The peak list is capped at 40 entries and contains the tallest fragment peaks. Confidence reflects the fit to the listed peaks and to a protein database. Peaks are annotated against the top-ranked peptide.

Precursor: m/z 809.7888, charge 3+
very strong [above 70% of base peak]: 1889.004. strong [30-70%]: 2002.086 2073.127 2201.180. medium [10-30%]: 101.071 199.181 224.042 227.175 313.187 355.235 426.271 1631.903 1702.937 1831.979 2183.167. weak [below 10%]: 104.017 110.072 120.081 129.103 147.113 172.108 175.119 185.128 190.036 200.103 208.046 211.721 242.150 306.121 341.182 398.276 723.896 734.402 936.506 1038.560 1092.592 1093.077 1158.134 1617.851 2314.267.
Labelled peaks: Q immonium (101.071) | F immonium (120.081) | QA-CO internal (172.108) | y1 (175.119) | AL internal (185.128) | a2 (199.181) | QA internal (200.103) | b2 (227.175) | LQ internal (242.150) | LQA internal (313.187) | b3 (355.235) | a4 (398.276) | b4 (426.271) | y12++ (723.896) | y20+++ (734.402) | y14 (1631.903) | y15 (1702.937) | y16 (1831.979) | y17 (1889.004) | y18 (2002.086) | y19 (2073.127) | y20-H2O (2183.167) | y20 (2201.180) | y21 (2314.267)
Candidates, best first:
  ILQALGEAGKQPERFPIGYALR: strong
Formula: C111H179N31O30; Precursor mass error: +0.5 ppm; Matched intensity: 86%; Cleavages seen: 10 of 21; From protein: DNA polymerase/3'-5' exonuclease PolX (polX, P94544); Location: 139-160; Neutral mass: 2426.345 Da

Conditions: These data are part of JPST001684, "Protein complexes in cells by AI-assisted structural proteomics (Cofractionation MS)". Source organism: Bacillus subtilis subsp. subtilis str. 168. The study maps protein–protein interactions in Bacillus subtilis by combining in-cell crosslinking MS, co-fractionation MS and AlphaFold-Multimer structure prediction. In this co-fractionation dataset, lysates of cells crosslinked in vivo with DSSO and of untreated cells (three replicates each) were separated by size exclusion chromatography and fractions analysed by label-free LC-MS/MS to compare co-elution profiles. The sample: strain: 168. Cleavage enzyme: trypsin. Instrument used: Q Exactive.